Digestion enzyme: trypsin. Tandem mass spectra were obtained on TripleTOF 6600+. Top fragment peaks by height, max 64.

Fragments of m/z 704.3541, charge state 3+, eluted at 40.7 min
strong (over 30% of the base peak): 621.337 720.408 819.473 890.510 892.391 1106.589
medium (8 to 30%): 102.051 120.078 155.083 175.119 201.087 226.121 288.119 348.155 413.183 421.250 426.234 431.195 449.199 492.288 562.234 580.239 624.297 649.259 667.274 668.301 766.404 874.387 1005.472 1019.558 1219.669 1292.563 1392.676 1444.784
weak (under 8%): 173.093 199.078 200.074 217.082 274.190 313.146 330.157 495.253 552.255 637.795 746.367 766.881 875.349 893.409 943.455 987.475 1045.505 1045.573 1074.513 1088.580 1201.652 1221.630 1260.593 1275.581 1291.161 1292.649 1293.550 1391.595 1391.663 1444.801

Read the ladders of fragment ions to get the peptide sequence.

The precursor has m/z 704.3541 and charge 3+, which gives a neutral mass of 2110.040 Da.

With water plus a proton (19.018) as the starting point, the y ladder from the C-terminus reads:
y1 175.119: +156.101 = R
y2 274.190: +99.071 = V
y3 421.250: +147.060 = F
y4 492.288: +71.038 = A
y5 621.337: +129.049 = E
y6 720.408: +99.071 = V
y7 819.473: +99.065 = V
y8 890.510: +71.037 = A
y9 1019.558: +129.048 = E
y10 1106.589: +87.031 = S
y11 1219.669: +113.080 = L/I
y13 1444.784: +225.115 = tentatively P + Q, order unknown
MH+ exceeds the last y ion by 666.26, corresponding to a gap of unknown composition

Reading from the N-terminal end, the b series starts at a proton (1.007):
b2 201.087: +200.080 = tentatively A + E, order unknown
b3 348.155: +147.068 = F
b4 449.199: +101.044 = T
b5 580.239: +131.040 = M
b6 667.274: +87.035 = S
b8 892.391: +225.117 = tentatively P + Q, order unknown
b9 1005.472: +113.081 = L/I
b ion 1391.663: +386.191 = a gap of unknown composition

Result: <200.080>FTMS<225.117>LSEAVVEAFVR, incomplete where a mass is shown. L = Leu or Ile.

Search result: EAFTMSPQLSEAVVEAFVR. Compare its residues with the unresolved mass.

200.080 Da is EA, whose residues add up to 200.080.
225.117 Da is PQ, whose residues add up to 225.111.
Calculated mass 2110.040 Da; observed 2110.040 Da.

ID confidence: very strong, 99%
Fragment matches:
120.078: imm(F)
173.093: a2+
175.119: y1+
201.087: b2+
217.082: int SE
274.190: y2+
288.119: int SEA
348.155: b3+
421.250: y3+
426.234: int SPQL
431.195: b4-H2O+
449.199: b4+
492.288: y4+
562.234: b5-H2O+
580.239: b5+
621.337: y5+
649.259: b6-H2O+
667.274: b6+
720.408: y6+
766.404: y14++
819.473: y7+
874.387: b8-H2O+
875.349: b8-NH3+
890.510: y8+
892.391: b8+
987.475: b9-H2O+
1005.472: b9+
1019.558: y9+
1074.513: b10-H2O+
1088.580: y10-H2O+
1106.589: y10+
1201.652: y11-H2O+
1219.669: y11+
1275.581: b12-NH3+
1292.563: b12+
1391.663: b13+
1444.784: y13+